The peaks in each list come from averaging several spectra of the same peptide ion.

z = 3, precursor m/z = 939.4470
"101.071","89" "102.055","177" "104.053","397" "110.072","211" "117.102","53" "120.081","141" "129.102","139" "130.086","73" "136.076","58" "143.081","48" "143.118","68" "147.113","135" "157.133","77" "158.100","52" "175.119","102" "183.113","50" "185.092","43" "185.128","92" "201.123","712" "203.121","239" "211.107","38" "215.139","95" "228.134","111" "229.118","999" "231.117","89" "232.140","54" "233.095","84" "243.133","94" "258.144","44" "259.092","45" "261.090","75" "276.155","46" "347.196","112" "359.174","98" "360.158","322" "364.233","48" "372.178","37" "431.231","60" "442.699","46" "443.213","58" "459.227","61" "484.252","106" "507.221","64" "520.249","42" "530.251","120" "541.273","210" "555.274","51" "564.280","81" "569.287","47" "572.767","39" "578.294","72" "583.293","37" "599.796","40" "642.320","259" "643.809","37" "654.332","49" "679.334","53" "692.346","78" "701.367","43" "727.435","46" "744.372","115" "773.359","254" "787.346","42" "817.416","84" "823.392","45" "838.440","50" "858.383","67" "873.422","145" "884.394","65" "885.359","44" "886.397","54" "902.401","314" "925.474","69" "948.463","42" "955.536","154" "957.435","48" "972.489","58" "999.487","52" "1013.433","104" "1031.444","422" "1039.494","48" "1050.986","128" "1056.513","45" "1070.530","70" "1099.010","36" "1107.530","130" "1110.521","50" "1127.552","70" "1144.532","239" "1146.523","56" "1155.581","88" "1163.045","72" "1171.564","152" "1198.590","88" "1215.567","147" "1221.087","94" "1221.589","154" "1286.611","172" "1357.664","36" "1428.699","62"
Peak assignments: 147.113 -> y1, 276.155 -> y2, 347.196 -> y3, 484.252 -> y4, 541.273 -> y5, 642.320 -> y6, 773.359 -> y7, 902.401 -> y8, 1031.444 -> y9, 1144.532 -> y10, 572.767 -> y10(2+), 1215.567 -> y11, 1286.611 -> y12, 643.809 -> y12(2+), 229.118 -> b2, 360.158 -> b3, 459.227 -> b4, 955.536 -> b8, 692.346 -> b12(2+), 129.102 -> y1-H2O, 130.086 -> y1-NH3, 258.144 -> y2-H2O, 884.394 -> y8-H2O, 442.699 -> y8-H2O(2+), 1013.433 -> y9-H2O, 507.221 -> y9-H2O(2+), 211.107 -> b2-H2O, 201.123 -> a2, 431.231 -> a4, 143.081 -> int. AA, 157.133 -> int. AL-CO, 185.128 -> int. AL, 203.121 -> int. MV-CO, 215.139 -> int. LE-CO, 228.134 -> int. VQ, 231.117 -> int. MV, 233.095 -> int. MT, 243.133 -> int. LE, 259.092 -> int. EE, 261.090 -> int. EM, 359.174 -> int. MVQ, 372.178 -> int. LEE, 443.213 -> int. ALEE, 101.071 -> Imm-Q, 102.055 -> Imm-E, 104.053 -> Imm-M, 110.072 -> Imm-H
Peptide matches:
* VEMVQIVRPEDSM(+15.99)AALEEMTGHAEK, 70%
* VEM(+15.99)VQIVRPEDSMAALEEMTGHAEK, 30%
The peaks do not settle the modification site.
Protein match: Serine--tRNA ligase (serS, P0A8L1)
Location: 290-314

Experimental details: Species sampled: Escherichia coli. Fragment ions were generated by HCD.